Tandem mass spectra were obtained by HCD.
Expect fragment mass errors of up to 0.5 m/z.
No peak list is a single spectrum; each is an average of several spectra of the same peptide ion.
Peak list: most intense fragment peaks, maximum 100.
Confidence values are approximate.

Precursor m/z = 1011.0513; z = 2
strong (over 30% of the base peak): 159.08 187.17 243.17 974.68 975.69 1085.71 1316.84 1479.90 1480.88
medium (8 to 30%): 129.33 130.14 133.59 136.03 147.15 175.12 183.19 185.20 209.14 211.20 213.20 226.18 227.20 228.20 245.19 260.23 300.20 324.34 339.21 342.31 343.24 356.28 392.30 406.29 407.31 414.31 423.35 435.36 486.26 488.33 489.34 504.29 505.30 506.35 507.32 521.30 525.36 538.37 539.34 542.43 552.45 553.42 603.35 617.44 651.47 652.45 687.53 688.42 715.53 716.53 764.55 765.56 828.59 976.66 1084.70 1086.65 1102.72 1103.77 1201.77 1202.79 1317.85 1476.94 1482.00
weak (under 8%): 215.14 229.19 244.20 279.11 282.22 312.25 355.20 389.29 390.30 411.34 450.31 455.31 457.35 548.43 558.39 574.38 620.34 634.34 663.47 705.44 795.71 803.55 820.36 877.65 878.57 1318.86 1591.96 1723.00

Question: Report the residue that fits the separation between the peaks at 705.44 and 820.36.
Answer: Here the gap is 114.92, a match for aspartate (D) with its residue mass of 115.03.

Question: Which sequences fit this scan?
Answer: SVINQYDVQPLLLDYIK
ID confidence: 0.99

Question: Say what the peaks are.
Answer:
immonium Y 136.03
y1 147.15
a2 159.08
b2 187.17
y2-NH3 243.17
y2 260.23
b3-H2O 282.22
b3 300.20
y3-NH3 406.29
b4 414.31
y3 423.35
y4-NH3 521.30
b5-NH3 525.36
y4 538.37
b5 542.43
y5-NH3 634.34
y5 651.47
y5 isotope 652.45
b6-NH3 688.42
b6 705.44
y6 764.55
y6 isotope 765.56
y13-H2O 2+ 795.71
b7-NH3 803.55
b7 820.36
y7 877.65
y8 974.68
y8 isotope 975.69
y9-H2O 1084.70
y9-NH3 1085.71
y9-NH3 isotope 1086.65
y9 1102.72
y9 isotope 1103.77
y10 1201.77
y10 isotope 1202.79
y11 1316.84
y11 isotope 1317.85
y12 1479.90
y12 isotope 1480.88

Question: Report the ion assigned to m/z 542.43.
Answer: What appears at m/z 542.43 is b5, namely the first 5 residues (SVINQ), charge 1+.

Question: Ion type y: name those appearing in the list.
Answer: y1, y2, y3, y4, y5, y6, y7, y8, y9, y10, y11 and y12.

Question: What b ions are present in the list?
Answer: b2, b3, b4, b5, b6 and b7.